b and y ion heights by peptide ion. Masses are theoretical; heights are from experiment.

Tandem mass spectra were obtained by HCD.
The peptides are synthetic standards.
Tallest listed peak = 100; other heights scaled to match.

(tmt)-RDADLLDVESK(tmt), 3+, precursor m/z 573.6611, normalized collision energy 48
193.639:2 "b1^2+",
251.153:20 "b2^2+",
286.671:4 "b3^2+",
344.185:100 "b4^2+",
376.276:13 "y1",
386.271:4 "b1",
400.727:6 "b5^2+",
457.269:4 "b6^2+",
463.308:21 "y2",
501.298:4 "b2",
514.782:16 "b7^2+",
572.335:3 "b3",
592.350:12 "y3",
687.362:21 "b4",
691.419:4 "y4",
800.446:4 "b5",
806.446:3 "y5",
913.530:1 "b6",
1028.557:4 "b7"

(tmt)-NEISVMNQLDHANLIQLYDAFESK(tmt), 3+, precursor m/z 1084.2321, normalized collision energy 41
344.213:36 "b1",
376.276:72 "y1",
463.308:81 "y2",
473.256:100 "b2",
586.340:61 "b3",
592.350:39 "y3",
673.372:97 "b4",
739.419:39 "y4",
755.880:51 "b11^2+",
772.440:96 "b5",
791.398:25 "b12^2+",
810.456:69 "y5",
848.420:50 "b13^2+",
903.481:60 "b6",
904.962:13 "b14^2+",
925.483:23 "y6",
1017.524:41 "b7",
1088.546:30 "y7",
1145.582:29 "b8",
1201.630:13 "y8",
1258.666:12 "b9",
1329.689:11 "y9",
1373.693:43 "b10"

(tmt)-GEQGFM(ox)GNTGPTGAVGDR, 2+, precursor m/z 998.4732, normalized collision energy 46
175.119:100 "y1",
287.192:41 "b1",
290.146:6 "y2",
347.167:14 "y3",
416.234:77 "b2",
446.236:10 "y4",
517.273:10 "y5",
544.293:46 "b3",
574.294:44 "y6",
601.314:54 "b4",
675.342:3 "y7",
748.383:35 "b5",
772.395:9 "y8",
829.416:41 "y9",
895.418:3 "b6",
930.464:6 "y10",
1044.507:3 "y11",
1066.483:1 "b8",
1101.528:9 "y12"

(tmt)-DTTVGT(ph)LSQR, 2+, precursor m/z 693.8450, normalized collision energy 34
175.119:54 "y1",
303.178:17 "y2",
345.197:100 "b1",
390.210:35 "y3",
446.245:17 "b2",
503.294:63 "y4",
547.292:34 "b3",
646.361:41 "b4",
703.382:15 "b5"

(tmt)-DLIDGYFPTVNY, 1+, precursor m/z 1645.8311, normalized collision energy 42
296.124:2 "y2",
345.197:100 "b1",
458.281:53 "b2",
571.365:20 "b3",
686.392:68 "b4",
743.414:41 "b5",
906.477:10 "b6",
1053.545:2 "b7"

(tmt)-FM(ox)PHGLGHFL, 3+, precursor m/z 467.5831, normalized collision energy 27
132.102:3 "y1",
279.170:30 "y2",
377.239:4 "b1",
379.696:9 "b4^2+",
408.207:6 "b5^2+",
416.229:2 "y3",
464.749:7 "b6^2+",
473.251:3 "y4",
493.260:28 "b7^2+",
524.274:9 "b2",
561.789:100 "b8^2+",
621.327:3 "b3",
635.324:4 "b9^2+",
643.356:13 "y6",
758.386:2 "b4",
780.415:2 "y7",
928.491:2 "b6",
985.513:6 "b7"

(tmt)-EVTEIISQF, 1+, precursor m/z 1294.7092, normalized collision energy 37
359.213:30 "b1",
458.281:21 "b2",
559.329:23 "b3",
688.371:100 "b4",
801.456:35 "b5",
914.540:10 "b6",
1001.572:3 "b7"

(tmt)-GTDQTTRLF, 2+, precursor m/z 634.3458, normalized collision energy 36
166.086:7 "y1",
279.170:9 "y2",
287.192:8 "b1",
388.239:8 "b2",
435.271:4 "y3",
495.264:77 "b7^2+",
503.266:100 "b3",
536.319:8 "y4",
551.806:12 "b8^2+",
631.325:41 "b4",
637.367:8 "y5",
732.373:31 "b5",
765.425:90 "y6",
833.420:17 "b6",
880.452:10 "y7",
981.500:8 "y8"

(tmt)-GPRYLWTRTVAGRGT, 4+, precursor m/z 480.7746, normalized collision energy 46
120.066:20 "y1",
177.087:8 "y2",
270.676:52 "b3^2+",
287.192:100 "b1",
333.188:4 "y3",
352.208:17 "b4^2+",
384.244:9 "b2",
390.210:29 "y4",
408.750:31 "b5^2+",
409.236:22 "y8^2+",
420.579:9 "b8^3+",
454.261:3 "b9^3+",
459.759:12 "y9^2+",
461.247:66 "y5",
487.284:6 "b10^3+",
501.790:22 "b6^2+",
529.970:9 "b12^3+",
552.314:17 "b7^2+",
552.799:32 "y10^2+",
560.315:52 "y6",
609.341:19 "y11^2+",
630.364:5 "b8^2+",
661.363:34 "y7",
690.873:9 "y12^2+",
703.409:3 "b4",
794.451:5 "b12^2+",
816.493:6 "b5",
817.464:6 "y8",
1103.620:4 "b7"

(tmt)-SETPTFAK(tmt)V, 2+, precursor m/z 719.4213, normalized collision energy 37
317.202:28 "b1",
446.245:84 "b2",
475.344:36 "y2",
546.381:40 "y3",
547.292:80 "b3",
660.882:37 "b8^2+",
693.450:30 "y4",
745.393:22 "b5",
891.550:100 "y6",
963.498:19 "b7",
992.598:22 "y7"

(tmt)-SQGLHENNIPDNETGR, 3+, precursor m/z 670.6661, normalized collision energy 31
175.119:5 "y1",
333.188:2 "y3",
376.716:16 "b5^2+",
394.680:8 "y7^2+",
441.238:18 "b6^2+",
498.259:21 "b7^2+",
502.282:2 "b3",
555.281:99 "b8^2+",
576.274:11 "y5",
611.823:45 "b9^2+",
615.366:18 "b4",
691.301:2 "y6",
698.316:2 "y12^2+",
752.425:6 "b5",
788.353:100 "y7",
901.437:7 "y8",
1015.480:7 "y9",
1129.523:10 "y10",
1222.638:2 "b9",
1258.566:6 "y11"